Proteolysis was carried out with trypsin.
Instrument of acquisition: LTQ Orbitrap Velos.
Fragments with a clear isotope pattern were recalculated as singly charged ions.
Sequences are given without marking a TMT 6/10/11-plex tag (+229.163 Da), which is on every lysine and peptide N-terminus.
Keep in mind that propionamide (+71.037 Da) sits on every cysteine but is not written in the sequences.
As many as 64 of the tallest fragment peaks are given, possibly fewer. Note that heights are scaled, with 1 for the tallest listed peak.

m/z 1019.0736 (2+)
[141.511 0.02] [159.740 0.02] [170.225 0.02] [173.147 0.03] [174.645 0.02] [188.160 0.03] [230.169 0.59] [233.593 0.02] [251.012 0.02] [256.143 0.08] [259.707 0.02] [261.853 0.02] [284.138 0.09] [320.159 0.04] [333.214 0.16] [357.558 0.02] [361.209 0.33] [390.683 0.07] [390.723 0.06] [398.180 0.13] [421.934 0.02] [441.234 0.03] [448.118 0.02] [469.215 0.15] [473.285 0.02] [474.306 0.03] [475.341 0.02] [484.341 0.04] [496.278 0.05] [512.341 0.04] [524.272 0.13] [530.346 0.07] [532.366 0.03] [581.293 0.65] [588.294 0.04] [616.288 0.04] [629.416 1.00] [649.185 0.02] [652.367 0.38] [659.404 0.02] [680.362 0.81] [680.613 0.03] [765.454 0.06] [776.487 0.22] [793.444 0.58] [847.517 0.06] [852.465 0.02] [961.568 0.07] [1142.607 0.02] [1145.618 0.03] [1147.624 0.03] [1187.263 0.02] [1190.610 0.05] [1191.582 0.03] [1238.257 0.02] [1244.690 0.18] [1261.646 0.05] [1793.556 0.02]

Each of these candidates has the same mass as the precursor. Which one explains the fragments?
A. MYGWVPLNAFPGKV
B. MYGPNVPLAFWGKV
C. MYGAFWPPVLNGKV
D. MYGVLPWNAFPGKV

Answer: D
Looking at matched b and y ions, we get 11 for A, 5 for B, 5 for C and 15 for D.

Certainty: 99%
Fragment matches: 475.341 is y2 | 532.366 is y3 | 629.416 is y4 | 776.487 is y5 | 847.517 is y6 | 961.568 is y7 | 1147.624 is y8 | 1244.690 is y9 | 361.209 is b1 | 524.272 is b2 | 581.293 is b3 | 680.362 is b4 | 793.444 is b5 | 1190.610 is b8 | 1261.646 is b9 | 333.214 is a1 | 496.278 is a2 | 652.367 is a4 | 765.454 is a5 | 256.143 is internal-PW-CO | 284.138 is internal-PW | 320.159 is internal-YGV | 398.180 is internal-PWN | 469.215 is internal-PWNA | 512.341 is internal-PGK | 616.288 is internal-PWNAF | 659.404 is internal-FPGK | 230.169 is cleaved tag